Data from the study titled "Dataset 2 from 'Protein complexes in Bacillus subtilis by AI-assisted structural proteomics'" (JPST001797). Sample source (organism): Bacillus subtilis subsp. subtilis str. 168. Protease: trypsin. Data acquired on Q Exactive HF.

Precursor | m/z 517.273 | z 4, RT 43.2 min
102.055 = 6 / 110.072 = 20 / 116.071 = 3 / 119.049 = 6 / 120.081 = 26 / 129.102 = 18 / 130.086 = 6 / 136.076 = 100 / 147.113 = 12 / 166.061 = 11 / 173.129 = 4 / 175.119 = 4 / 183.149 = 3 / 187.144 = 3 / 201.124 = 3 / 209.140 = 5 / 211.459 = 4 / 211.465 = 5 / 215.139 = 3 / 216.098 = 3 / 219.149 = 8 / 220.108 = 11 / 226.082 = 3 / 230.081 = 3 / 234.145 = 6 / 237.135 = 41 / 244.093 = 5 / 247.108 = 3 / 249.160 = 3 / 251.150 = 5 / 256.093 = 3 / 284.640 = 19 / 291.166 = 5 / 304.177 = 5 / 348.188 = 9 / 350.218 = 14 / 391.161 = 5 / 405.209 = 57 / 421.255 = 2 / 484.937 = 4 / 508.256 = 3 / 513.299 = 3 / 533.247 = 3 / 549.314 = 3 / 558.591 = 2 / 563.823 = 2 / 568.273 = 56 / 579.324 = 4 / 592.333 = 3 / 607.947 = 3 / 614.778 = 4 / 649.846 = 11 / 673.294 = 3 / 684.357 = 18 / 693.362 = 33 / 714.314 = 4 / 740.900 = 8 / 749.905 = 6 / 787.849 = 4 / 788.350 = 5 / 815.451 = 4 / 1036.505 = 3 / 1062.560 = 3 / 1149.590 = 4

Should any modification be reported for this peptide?
No, none.

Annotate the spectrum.
147.113: y1+
234.145: y2+
291.166: y3+
348.188: y4+
405.209: y5+
568.273: y6+
284.640: y6++
237.135: b2+
350.218: b3+
421.255: b4+
815.451: b8+
513.299: b10++
563.823: b11++
592.333: b12++
649.846: b13++
693.362: b14++
749.905: b15++
129.102: y1-H2O+
130.086: y1-NH3+
684.357: b14-H2O++
740.900: b15-H2O++
209.140: a2+
173.129: internal-SL-CO
187.144: internal-LT-CO
201.124: internal-SL
215.139: internal-LT
251.150: internal-HL
110.072: imm. H
136.076: imm. Y

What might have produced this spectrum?
VHLASLGHPLTGDSLYGGGSK
Posterior probability: 99%